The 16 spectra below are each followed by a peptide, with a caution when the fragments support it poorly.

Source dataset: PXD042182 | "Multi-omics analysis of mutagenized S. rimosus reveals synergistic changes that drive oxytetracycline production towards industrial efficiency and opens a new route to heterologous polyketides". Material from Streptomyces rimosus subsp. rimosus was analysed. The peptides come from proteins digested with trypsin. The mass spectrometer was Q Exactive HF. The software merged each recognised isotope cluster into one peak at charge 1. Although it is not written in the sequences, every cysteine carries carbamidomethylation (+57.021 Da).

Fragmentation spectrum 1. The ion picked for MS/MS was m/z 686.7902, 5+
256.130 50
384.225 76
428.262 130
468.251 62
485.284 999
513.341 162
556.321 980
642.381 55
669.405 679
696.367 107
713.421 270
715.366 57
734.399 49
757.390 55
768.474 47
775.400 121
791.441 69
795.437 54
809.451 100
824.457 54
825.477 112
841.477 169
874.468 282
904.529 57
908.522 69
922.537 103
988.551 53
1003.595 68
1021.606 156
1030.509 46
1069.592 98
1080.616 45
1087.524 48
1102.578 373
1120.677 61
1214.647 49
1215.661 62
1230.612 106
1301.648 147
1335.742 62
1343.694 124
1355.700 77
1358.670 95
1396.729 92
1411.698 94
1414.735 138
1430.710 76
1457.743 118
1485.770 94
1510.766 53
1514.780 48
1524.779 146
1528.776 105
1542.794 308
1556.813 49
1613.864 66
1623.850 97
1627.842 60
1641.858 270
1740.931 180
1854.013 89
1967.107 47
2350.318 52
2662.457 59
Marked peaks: y4 = 428.26; y5 = 485.28; y6 = 556.32; y7 = 669.41; y8 = 768.47; y12 = 1080.62; y15 = 1335.74; b12 = 1214.65; b13 = 1343.69; b14 = 1414.74; b15 = 1485.77; b16 = 1542.79; b17 = 1641.86; b18 = 1740.93; b19 = 1854.01; b20 = 1967.11; b24 = 2350.32; b28 = 2662.46; b14-H2O = 1396.73; b16-H2O = 1524.78; b17-H2O = 1623.85; a17 = 1613.86; int PAS = 256.13; int KPAS = 384.23
Leading candidate: IAGTIPHPIQGEEAAGVVLLKPASPGTGVIAGGPVR 90%
PTMs: none
Theoretical neutral mass: 3428.9144 Da
Bonds covered: 16 of 35
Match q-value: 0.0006
Observed mass: 3428.915 Da

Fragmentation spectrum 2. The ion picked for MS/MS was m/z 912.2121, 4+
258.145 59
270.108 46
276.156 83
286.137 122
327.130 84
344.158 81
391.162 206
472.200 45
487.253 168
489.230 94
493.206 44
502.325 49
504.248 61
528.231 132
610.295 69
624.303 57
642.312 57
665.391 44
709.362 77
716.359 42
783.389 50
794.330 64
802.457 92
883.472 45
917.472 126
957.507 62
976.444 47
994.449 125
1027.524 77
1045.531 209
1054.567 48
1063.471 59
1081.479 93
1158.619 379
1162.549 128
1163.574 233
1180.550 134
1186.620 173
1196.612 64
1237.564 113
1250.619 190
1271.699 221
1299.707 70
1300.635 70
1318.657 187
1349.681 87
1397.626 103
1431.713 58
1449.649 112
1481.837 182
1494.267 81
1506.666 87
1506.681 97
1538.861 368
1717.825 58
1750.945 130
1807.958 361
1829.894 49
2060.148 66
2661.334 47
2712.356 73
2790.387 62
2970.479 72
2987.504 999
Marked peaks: y2 = 276.16; y4 = 502.33; y5 = 665.39; y7 = 917.47; y8 = 1045.53; y9 = 1158.62; y10 = 1271.70; y12 = 1481.84; y13 = 1538.86; y15 = 1750.95; y16 = 1807.96; y27 = 2987.50; y27++ = 1494.27; b5 = 489.23; y2-H2O = 258.15; y8-H2O = 1027.52; y27-NH3 = 2970.48; b3-H2O = 286.14; b5-NH3 = 472.20; b7-NH3 = 642.31; b27-NH3 = 2712.36; int GPD = 270.11; int GPDG = 327.13; int TNAG = 344.16; int PVESD = 528.23
Leading candidate: TTTNAGIPVESDEHSLSVGPDGPLLLQDHYLIEK 90%
PTMs: none
Theoretical neutral mass: 3644.8210 Da
Bonds covered: 13 of 33
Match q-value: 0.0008
Observed mass: 3644.819 Da

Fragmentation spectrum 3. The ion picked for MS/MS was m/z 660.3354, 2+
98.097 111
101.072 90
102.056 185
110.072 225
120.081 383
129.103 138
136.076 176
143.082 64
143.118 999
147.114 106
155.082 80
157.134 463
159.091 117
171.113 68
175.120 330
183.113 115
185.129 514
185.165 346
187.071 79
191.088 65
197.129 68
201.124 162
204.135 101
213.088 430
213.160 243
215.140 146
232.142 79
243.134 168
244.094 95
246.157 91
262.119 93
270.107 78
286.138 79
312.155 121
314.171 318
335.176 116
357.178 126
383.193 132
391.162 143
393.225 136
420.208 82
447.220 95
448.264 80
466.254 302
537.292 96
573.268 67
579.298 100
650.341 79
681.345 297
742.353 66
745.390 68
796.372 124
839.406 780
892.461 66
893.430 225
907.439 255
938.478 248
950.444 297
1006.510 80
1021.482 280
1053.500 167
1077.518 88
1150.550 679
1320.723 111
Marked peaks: y1 = 147.11; y2 = 204.14; y3 = 335.18; y4 = 448.26; y5 = 579.30; y6 = 650.34; y9 = 907.44; y10 = 1006.51; b2 = 185.13; b3 = 314.17; y1-H2O = 129.10; a2 = 157.13; E immonium = 102.06
Leading candidate: ALEVGAEAMLMGK 99%
PTMs: none
Theoretical neutral mass: 1318.6625 Da
Bonds covered: 9 of 12
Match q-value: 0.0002
Observed mass: 1318.656 Da

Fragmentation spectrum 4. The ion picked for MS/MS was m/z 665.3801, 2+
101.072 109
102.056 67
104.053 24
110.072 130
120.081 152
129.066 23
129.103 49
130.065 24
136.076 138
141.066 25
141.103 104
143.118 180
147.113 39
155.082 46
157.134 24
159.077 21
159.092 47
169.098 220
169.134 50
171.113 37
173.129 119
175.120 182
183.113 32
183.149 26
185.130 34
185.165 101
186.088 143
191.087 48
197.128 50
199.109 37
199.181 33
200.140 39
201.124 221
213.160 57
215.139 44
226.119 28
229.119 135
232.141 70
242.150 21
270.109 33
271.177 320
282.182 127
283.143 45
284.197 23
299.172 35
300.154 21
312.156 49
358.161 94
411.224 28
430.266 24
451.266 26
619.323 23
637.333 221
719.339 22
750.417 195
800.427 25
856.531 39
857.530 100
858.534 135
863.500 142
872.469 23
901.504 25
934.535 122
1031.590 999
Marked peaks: y1 = 175.12; y3 = 451.27; y5 = 637.33; y6 = 750.42; y7 = 863.50; y8 = 934.54; y9 = 1031.59; b2 = 129.07; b3 = 186.09; b4 = 299.17; y5-H2O = 619.32; a2 = 101.07; a4 = 271.18; int PA-CO = 141.10; int GI-CO = 143.12; int AI-CO = 157.13; int PA = 169.10; int GI = 171.11; int AI = 185.13; int IPA = 282.18; int ILG = 284.20; int LGE = 300.15; E immonium = 102.06; Y immonium = 136.08
Leading candidate: AGGIPAILGELYR 99%
PTMs: none
Theoretical neutral mass: 1328.7452 Da
Bonds covered: 9 of 12
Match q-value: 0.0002
Observed mass: 1328.746 Da

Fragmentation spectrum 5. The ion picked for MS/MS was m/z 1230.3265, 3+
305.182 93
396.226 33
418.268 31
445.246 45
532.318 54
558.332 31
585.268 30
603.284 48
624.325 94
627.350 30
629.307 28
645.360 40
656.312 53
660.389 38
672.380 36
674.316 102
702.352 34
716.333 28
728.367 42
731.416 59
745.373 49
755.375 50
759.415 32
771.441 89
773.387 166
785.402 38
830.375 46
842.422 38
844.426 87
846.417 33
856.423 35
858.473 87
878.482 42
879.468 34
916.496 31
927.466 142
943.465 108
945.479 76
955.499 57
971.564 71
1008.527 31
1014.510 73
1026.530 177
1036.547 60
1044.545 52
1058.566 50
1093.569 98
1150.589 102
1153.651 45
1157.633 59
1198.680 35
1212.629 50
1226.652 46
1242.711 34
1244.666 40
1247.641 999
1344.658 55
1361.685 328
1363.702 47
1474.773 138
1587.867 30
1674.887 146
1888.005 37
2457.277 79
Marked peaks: y3 = 305.18; y4 = 418.27; y5 = 532.32; y7 = 731.42; y8 = 878.48; y10 = 1036.55; y11 = 1093.57; y12 = 1150.59; y13 = 1247.64; y13++ = 624.33; y14 = 1361.69; y15 = 1474.77; y16 = 1587.87; y17 = 1674.89; y19 = 1888.01; b6 = 603.28; b7 = 674.32; b8 = 773.39; b9 = 844.43; b10 = 945.48; b11 = 1044.55; b12 = 1157.63; b13 = 1244.67; y14-NH3 = 1344.66; b6-H2O = 585.27; b7-H2O = 656.31; b8-H2O = 755.38; b10-H2O = 927.47; b11-H2O = 1026.53; b13-H2O = 1226.65; int PSFL = 445.25; int PSFLI = 558.33; int PSFLIN = 672.38
Leading candidate: ALGETMAVATVLSPSFLINVSLLNPGGGTFAQNIASK 99%
PTMs: none
Theoretical neutral mass: 3687.9546 Da
Bonds covered: 22 of 36
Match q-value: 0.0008
Observed mass: 3687.958 Da

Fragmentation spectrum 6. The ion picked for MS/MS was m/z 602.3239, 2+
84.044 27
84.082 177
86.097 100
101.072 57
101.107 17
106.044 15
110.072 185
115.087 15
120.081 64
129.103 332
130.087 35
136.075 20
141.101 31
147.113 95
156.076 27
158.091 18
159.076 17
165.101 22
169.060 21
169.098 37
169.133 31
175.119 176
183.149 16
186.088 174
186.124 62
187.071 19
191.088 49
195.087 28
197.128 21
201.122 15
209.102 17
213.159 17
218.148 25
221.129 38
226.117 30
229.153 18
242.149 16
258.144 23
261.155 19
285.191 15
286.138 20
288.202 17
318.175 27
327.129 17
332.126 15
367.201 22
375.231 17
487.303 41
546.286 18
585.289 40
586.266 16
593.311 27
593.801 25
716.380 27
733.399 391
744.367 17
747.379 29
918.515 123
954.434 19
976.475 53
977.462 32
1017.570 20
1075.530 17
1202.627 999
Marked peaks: y1 = 147.11; y2 = 261.16; y3 = 318.18; y5 = 546.29; y7 = 716.38; y9 = 976.48; y10 = 1075.53; y1-H2O = 129.10; y1-NH3 = 130.09; a1 = 101.11; precursor-H2O++ = 593.31; precursor-NH3++ = 593.80; E-H2O immonium = 84.04; K-NH3 immonium = 84.08; L/I immonium = 86.10
Leading candidate: KVMEAVLDGNK 90%
PTMs: none
Theoretical neutral mass: 1202.6329 Da
Bonds covered: 7 of 10
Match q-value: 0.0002
Observed mass: 1202.633 Da

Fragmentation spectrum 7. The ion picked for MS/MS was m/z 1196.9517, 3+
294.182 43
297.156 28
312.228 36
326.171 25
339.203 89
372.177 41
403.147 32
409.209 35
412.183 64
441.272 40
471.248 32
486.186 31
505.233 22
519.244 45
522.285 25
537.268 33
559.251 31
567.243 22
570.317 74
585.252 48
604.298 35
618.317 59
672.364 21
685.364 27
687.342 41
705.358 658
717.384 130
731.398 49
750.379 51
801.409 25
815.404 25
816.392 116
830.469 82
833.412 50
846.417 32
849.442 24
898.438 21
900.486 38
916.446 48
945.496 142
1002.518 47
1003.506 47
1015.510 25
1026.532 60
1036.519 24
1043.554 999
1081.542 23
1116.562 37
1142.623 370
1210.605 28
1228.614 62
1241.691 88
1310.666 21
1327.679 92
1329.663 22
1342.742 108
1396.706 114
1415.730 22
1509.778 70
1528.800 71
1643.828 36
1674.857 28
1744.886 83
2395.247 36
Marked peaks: y2 = 294.18; y3 = 409.21; y4 = 537.27; y6 = 705.36; y7 = 833.41; y9 = 1043.55; y9++ = 522.29; y10 = 1142.62; y11 = 1241.69; y12 = 1342.74; y14 = 1528.80; y15 = 1643.83; y16 = 1744.89; b3 = 312.23; b4 = 441.27; b5 = 570.32; b6 = 717.38; b7 = 830.47; b8 = 945.50; b9 = 1002.52; b11 = 1228.61; b12 = 1327.68; b15 = 1674.86; y6-H2O = 687.34; y7-H2O = 815.40; y7-NH3 = 816.39; y9-NH3 = 1026.53; b11-H2O = 1210.61; b13-H2O = 1396.71; b14-H2O = 1509.78; int QPA = 297.16; int PEV = 326.17; int PLQ = 339.20; int IEE = 372.18; int TDGE = 403.15; int PAQD = 412.18; int VIEE = 471.25; int EFLD = 505.23; int IEEF = 519.24; int PAQDF = 559.25
Leading candidate: VVIEEFLDGPEVSLFAVTDGETVVPLQPAQDFK 99%
PTMs: none
Theoretical neutral mass: 3587.8287 Da
Bonds covered: 22 of 32
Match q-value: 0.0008
Observed mass: 3587.833 Da

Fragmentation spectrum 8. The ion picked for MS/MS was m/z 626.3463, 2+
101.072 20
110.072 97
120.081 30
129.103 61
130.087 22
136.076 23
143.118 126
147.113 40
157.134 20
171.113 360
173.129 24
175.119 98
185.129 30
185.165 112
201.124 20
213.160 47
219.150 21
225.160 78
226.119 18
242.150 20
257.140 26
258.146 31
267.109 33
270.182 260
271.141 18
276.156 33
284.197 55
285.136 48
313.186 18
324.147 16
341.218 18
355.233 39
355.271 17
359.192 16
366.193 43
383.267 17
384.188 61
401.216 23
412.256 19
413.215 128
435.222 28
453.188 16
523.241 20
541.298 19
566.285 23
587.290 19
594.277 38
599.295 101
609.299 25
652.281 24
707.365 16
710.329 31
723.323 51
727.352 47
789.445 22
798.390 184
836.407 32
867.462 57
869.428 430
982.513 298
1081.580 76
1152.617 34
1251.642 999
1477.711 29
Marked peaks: y1 = 147.11; y2 = 276.16; y3 = 413.22; y4 = 599.30; y5 = 727.35; y6 = 798.39; y7 = 869.43; y7++ = 435.22; y8 = 982.51; y9 = 1081.58; y9++ = 541.30; y10 = 1152.62; b2 = 171.11; b3 = 270.18; b4 = 383.27; y1-H2O = 129.10; y1-NH3 = 130.09; y2-H2O = 258.15; y5-NH3 = 710.33; a2 = 143.12; a4 = 355.27; int IA-CO = 157.13; int IA = 185.13; int VI-CO = 185.17; int VI = 213.16; int HE = 267.11; int AAQ = 271.14; int AVI = 284.20; int WH = 324.15; int AVIA = 355.23; int WHE = 453.19; int AQWH = 523.24; Q immonium = 101.07; H immonium = 110.07
Leading candidate: VAVIAAQWHEK 99%
PTMs: none
Theoretical neutral mass: 1250.6772 Da
Bonds covered: 10 of 10
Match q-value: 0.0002
Observed mass: 1250.678 Da

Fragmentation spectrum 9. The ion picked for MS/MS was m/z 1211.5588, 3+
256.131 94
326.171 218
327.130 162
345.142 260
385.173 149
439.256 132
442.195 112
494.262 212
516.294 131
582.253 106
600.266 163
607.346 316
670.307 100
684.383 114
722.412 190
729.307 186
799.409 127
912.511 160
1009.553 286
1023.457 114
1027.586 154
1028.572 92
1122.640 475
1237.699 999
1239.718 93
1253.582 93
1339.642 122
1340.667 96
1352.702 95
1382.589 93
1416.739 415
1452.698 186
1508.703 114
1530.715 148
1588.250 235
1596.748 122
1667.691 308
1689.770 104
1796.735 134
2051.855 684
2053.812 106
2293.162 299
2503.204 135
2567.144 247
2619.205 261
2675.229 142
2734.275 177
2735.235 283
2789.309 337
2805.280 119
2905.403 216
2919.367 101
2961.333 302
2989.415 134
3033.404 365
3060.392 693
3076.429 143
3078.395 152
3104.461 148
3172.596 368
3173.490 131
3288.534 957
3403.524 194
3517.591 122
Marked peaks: y7 = 722.41; y12 = 1237.70; y24 = 2734.28; y26++ = 1452.70; y27 = 3033.40; y28 = 3104.46; y30 = 3288.53; b4 = 345.14; b5 = 442.20; b7 = 600.27; b8 = 729.31; b33 = 3517.59; y4-H2O = 439.26; y6-H2O = 607.35; y10-H2O = 1009.55; y11-H2O = 1122.64; y27-NH3++ = 1508.70; y29-H2O = 3173.49; b4-H2O = 327.13; b7-H2O = 582.25; int PSA = 256.13; int DPL = 326.17; int PSAE = 385.17; int PAPEV = 494.26; int PLPAH = 516.29
Leading candidate: AASDPSAEGLDDEDRPYETFNDPLPAHPAPEVLP 90%
PTMs: none
Theoretical neutral mass: 3631.6591 Da
Bonds covered: 9 of 33
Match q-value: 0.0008
Observed mass: 3631.655 Da

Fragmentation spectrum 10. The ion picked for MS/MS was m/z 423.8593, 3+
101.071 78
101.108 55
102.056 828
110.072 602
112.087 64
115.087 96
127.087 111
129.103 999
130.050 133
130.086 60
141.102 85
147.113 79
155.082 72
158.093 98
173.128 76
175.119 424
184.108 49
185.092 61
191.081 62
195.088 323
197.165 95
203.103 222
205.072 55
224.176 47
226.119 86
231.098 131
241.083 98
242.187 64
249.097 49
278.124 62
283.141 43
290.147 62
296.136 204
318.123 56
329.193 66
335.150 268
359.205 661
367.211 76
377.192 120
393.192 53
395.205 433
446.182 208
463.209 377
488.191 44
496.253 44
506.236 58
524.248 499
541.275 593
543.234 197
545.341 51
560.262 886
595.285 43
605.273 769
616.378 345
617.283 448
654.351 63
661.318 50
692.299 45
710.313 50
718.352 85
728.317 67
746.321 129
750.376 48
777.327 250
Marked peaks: y1 = 175.12; y2 = 335.15; y3 = 463.21; y4 = 560.26; y5 = 617.28; y6 = 746.32; b2 = 195.09; b3 = 296.14; b4 = 395.21; b5 = 524.25; b7 = 710.31; y1-NH3 = 158.09; y2-NH3 = 318.12; y3-NH3 = 446.18; y4-NH3 = 543.23; y6-H2O = 728.32; b3-H2O = 278.12; b4-H2O = 377.19; b5-H2O = 506.24; b7-H2O = 692.30; a4 = 367.21; a5 = 496.25; int GP-CO = 127.09; int GP = 155.08; int PQ = 226.12; int GPQ = 283.14; Q immonium = 101.07; E immonium = 102.06; H immonium = 110.07; R-NH3 immonium = 112.09
Leading candidate: HGTVEEGPQCR 99%
PTMs: only the fixed ones
Theoretical neutral mass: 1268.5568 Da
Bonds covered: 9 of 10
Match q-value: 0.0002
Observed mass: 1268.556 Da

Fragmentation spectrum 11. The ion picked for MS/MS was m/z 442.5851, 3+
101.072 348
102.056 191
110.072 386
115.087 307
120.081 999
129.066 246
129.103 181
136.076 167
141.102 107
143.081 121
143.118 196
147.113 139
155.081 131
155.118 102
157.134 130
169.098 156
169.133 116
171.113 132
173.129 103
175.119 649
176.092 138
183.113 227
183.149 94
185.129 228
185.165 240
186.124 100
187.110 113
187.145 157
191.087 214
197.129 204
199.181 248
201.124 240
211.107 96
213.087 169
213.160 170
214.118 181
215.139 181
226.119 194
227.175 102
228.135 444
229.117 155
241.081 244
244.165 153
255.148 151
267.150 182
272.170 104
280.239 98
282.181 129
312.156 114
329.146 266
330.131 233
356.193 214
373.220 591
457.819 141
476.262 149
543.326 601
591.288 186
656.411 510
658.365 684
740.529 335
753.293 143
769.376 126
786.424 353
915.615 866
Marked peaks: y1 = 175.12; y3 = 373.22; y5 = 543.33; y5++ = 272.17; y6 = 656.41; b2 = 129.07; y3-NH3 = 356.19; a2 = 101.07; int DDV = 330.13
Leading candidate: GADDVVLLGIPTR 90%
PTMs: none
Theoretical neutral mass: 1324.7351 Da
Bonds covered: 5 of 12
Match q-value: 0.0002
Observed mass: 1324.733 Da

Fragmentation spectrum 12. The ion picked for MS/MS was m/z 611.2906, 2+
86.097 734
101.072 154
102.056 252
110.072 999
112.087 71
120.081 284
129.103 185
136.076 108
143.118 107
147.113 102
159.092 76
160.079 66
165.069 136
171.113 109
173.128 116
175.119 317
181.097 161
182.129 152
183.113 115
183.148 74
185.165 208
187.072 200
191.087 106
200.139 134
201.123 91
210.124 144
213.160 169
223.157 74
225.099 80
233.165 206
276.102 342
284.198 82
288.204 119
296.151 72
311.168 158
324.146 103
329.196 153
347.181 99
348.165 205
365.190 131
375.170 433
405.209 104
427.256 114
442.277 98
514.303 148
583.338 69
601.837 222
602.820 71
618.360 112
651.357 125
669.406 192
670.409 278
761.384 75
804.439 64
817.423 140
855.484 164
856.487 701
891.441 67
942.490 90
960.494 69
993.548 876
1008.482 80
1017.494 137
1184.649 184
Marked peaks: y1 = 175.12; y3 = 405.21; b2 = 201.12; b2-H2O = 183.11; a2 = 173.13; L/I immonium = 86.10; E immonium = 102.06; R-NH3 immonium = 112.09
Leading candidate: SLEEMVAGTER 90%
PTMs: none
Theoretical neutral mass: 1220.5707 Da
Bonds covered: 3 of 10
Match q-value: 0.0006
Observed mass: 1220.567 Da

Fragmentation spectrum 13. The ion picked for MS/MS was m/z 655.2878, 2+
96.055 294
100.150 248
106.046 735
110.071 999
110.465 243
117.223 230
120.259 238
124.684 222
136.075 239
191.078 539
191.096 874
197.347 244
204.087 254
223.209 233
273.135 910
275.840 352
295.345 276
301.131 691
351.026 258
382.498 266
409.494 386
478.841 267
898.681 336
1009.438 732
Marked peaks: y11 = 1009.44; b2 = 301.13; a2 = 273.14; H immonium = 110.07; Y immonium = 136.08
Leading candidate: HYAAGSGSESSEK 60%
Observed mass: 1308.561 Da

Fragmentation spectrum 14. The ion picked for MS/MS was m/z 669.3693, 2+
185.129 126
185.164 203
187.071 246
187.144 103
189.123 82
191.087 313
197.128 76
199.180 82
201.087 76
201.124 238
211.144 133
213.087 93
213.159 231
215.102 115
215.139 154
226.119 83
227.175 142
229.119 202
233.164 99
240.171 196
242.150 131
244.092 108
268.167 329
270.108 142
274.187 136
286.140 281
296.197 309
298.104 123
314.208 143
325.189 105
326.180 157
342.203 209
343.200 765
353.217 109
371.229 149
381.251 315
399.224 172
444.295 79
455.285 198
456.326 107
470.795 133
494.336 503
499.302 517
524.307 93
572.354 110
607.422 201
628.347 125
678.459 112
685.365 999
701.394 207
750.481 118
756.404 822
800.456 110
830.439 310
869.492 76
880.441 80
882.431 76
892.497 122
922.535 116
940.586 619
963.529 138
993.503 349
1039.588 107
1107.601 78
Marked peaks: y2 = 274.19; y9 = 1039.59; b2 = 185.13; b3 = 242.15; b10 = 993.50
Leading candidate: ALGGTPM(+15.99)LVHAVR 85%
PTMs: oxidation on M7
Theoretical neutral mass: 1336.7285 Da
Bonds covered: 5 of 12
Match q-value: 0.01
Observed mass: 1336.724 Da

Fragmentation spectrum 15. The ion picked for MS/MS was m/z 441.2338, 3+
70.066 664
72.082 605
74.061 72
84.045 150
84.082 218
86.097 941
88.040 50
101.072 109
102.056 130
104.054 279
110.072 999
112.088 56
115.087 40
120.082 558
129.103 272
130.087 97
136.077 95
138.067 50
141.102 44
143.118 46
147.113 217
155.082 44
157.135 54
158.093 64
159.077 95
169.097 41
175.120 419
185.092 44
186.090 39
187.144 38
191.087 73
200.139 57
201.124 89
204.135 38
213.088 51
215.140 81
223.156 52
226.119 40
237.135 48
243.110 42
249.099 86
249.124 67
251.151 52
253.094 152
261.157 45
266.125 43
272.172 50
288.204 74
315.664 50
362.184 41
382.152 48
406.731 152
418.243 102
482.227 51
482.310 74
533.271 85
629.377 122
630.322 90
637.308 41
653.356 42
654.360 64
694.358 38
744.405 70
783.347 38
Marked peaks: y1 = 175.12; y4 = 418.24; y5 = 533.27; y6 = 630.32; y6++ = 315.66; b2 = 266.13; y1-NH3 = 158.09; b2-NH3 = 249.10; b3-NH3 = 362.18; a1 = 101.07; int AP-CO = 141.10; int AP = 169.10; int PD-CO = 185.09; int PD = 213.09; int HL-CO = 223.16; int HL = 251.15; P immonium = 70.07; T immonium = 74.06; E-H2O immonium = 84.05; L/I immonium = 86.10; D immonium = 88.04; E immonium = 102.06; H immonium = 110.07; R-NH3 immonium = 112.09
Leading candidate: QHLLEAPDTAAR 90%
PTMs: none
Theoretical neutral mass: 1320.6786 Da
Bonds covered: 5 of 11
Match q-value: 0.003
Observed mass: 1320.680 Da

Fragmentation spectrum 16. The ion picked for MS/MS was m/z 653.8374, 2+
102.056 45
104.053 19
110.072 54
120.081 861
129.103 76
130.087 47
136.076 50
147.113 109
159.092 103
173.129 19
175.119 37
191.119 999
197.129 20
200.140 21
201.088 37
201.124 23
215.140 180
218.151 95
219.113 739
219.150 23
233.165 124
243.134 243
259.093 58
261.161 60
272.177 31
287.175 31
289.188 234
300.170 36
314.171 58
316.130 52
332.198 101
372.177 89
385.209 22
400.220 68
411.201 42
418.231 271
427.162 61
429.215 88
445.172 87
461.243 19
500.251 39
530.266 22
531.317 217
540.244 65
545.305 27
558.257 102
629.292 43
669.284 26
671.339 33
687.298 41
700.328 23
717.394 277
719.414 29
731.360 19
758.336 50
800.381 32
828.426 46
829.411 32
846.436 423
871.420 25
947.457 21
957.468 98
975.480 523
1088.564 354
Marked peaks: y1 = 147.11; y2 = 218.15; y3 = 289.19; y4 = 418.23; y5 = 531.32; y6 = 717.39; y7 = 846.44; y8 = 975.48; y9 = 1088.56; b2 = 219.11; b3 = 332.20; b4 = 461.24; y1-H2O = 129.10; y1-NH3 = 130.09; y2-H2O = 200.14; y2-NH3 = 201.12; y4-H2O = 400.22; y7-H2O = 828.43; y7-NH3 = 829.41; y8-H2O = 957.47; a2 = 191.12; int EA = 201.09; int LE-CO = 215.14; int FL-CO = 233.17; int LE = 243.13; int EE = 259.09; int FL = 261.16; int WL-CO = 272.18; int WL = 300.17; int LEA = 314.17; int EW = 316.13; int LEE = 372.18; int LEAA = 385.21; int EWL-H2O = 411.20; int EEW-H2O = 427.16; int EWL = 429.22; int EEW = 445.17; int WLEA = 500.25; int LEEW = 558.26; E immonium = 102.06; F immonium = 120.08; W immonium = 159.09
Leading candidate: AFLEEWLEAAK 99%
PTMs: none
Theoretical neutral mass: 1305.6605 Da
Bonds covered: 9 of 10
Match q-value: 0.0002
Observed mass: 1305.660 Da